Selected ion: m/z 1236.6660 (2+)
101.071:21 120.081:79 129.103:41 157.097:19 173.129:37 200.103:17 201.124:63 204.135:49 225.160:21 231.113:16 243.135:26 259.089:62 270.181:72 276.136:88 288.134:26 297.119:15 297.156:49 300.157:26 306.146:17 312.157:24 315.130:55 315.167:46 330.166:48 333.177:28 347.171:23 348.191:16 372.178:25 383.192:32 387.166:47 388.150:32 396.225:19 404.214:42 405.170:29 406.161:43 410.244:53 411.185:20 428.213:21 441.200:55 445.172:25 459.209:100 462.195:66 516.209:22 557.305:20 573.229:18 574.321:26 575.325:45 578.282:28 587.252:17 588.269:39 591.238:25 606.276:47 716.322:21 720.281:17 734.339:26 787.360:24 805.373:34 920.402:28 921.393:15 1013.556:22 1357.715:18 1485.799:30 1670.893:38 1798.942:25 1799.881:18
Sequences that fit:
1. GVIFSAVQGQGATSRPLGTAGLAEGK, strong
Mods: none | Calculated monoisotopic mass: 2471.3132 Da | Precursor mass error: +1.7 ppm | Bonds covered: 11 of 25 | Protein: 3'(2'),5'-bisphosphate nucleotidase (NCU04069, Q7RZE9) | Residues: 267-292 | Organism: Neurospora crassa | Residues whose order the peaks leave open: G1-V2, F4-A6, G9-Q10, G11-R15, P16-A20, G21-L22, G25-K26
Fragment assignments:
204.135  y2
333.177  y3
404.214  y4
574.321  y6
1013.556  y11
1485.799  y16
1670.893  y18
1798.942  y19
157.097  b2
270.181  b3
575.325  b6
315.167  y3-H2O
557.305  b6-H2O
129.103  a2
288.134  internal FSA-H2O
306.146  internal FSA
348.191  internal IFS
101.071  Q immonium
120.081  F immonium

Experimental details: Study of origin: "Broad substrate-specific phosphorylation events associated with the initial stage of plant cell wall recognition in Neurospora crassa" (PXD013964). Species sampled: Neurospora crassa. Sample conditions: strain: FGSC 2489; genotype: wild type; medium: Vogel's salts, pre-grown on 2% sucrose; treatment: D-galacturonic acid + L-rhamnose; dose: 1 mM each; time: 2 minute. Enzymatic digestion was performed using trypsin. Instrument = Q Exactive.